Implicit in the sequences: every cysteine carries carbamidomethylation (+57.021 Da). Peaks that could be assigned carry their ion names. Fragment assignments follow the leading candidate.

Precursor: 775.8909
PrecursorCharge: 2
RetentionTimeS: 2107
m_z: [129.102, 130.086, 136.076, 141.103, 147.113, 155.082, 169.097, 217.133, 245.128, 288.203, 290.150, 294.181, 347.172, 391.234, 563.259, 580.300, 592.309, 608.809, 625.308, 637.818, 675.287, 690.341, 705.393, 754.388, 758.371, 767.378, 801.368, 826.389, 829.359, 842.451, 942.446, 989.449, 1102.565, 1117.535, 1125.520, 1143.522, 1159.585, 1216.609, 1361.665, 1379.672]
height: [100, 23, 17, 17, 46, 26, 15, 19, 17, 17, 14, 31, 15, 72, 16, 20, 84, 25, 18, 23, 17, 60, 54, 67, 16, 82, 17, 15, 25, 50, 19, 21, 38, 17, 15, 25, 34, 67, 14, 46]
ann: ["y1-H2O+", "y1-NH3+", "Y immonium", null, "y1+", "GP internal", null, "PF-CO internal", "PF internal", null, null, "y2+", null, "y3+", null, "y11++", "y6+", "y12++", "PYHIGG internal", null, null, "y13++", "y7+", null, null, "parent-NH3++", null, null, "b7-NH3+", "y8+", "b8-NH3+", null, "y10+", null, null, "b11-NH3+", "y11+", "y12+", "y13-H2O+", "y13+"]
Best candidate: [+43.0058]-KYGGPYHIGGSPFK 0.99
PTMs: carbamylation on the N-terminus
Elemental formula: C73H103N19O19
Mass error: -0.3 ppm
Backbone bonds with an ion: 10 of 13
Source protein: Filamin-A (FLNA, P21333)
Species: Homo sapiens

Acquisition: The material is from Homo sapiens. Sample conditions: clinical group: histologically normal; time: adult; material: natural killer cells; extract: basic reversed-phase peptide fractionation; method: basic reversed-phase fractionation, LTQ Orbitrap Elite; fraction: 03. The spectra were recorded with HCD fragmentation.